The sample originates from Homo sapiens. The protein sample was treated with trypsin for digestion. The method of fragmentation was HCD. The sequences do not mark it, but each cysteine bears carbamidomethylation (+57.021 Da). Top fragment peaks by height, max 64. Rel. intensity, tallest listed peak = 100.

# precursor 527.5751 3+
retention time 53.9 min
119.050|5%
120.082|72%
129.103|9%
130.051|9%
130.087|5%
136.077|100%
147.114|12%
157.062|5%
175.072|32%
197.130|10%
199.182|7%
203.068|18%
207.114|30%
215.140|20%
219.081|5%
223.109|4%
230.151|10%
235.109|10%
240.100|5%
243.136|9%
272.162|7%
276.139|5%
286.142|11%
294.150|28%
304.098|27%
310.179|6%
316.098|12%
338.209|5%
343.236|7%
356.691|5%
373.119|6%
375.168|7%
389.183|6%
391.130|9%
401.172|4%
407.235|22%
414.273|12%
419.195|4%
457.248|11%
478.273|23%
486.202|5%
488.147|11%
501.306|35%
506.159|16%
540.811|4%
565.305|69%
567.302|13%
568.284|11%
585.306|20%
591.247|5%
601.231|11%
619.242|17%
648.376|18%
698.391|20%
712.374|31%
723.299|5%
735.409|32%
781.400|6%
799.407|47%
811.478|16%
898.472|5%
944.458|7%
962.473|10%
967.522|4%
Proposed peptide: DSMGDLYSFSALM(ox)K
How sure: 0.99
Could also be: nothing close
Elemental formula: C68H105N15O24S2
Error: +8.6 ppm
Matched intensity: 79%
Protein: Breast cancer anti-estrogen resistance protein 3 (BCAR3, O75815)
Position in protein: 639-652
Protein's organism: Homo sapiens
Labelled peaks:
immonium F 120.082
y1-H2O 129.103
y1-NH3 130.087
immonium Y 136.077
y1 147.114
a2 175.072
b2 203.068
int. SF-CO 207.114
int. SM 219.081
y2-CH4SO 230.151
int. SF 235.109
int. SAL 272.162
y2-H2O 276.139
int. GDL 286.142
y2 294.150
int. MGD 304.098
b3-H2O 316.098
y3-CH4SO 343.236
y6++ 356.691
b4-H2O 373.119
b4 391.130
y3 407.235
y4-CH4SO 414.273
y4 478.273
b5-H2O 488.147
y5-CH4SO 501.306
b5 506.159
y5 565.305
a6 591.247
b6-H2O 601.231
b6 619.242
y6-CH4SO 648.376
y6 712.374
y7-CH4SO 735.409
y7-H2O 781.400
y7 799.407
y8-CH4SO 898.472
y8-H2O 944.458
y8 962.473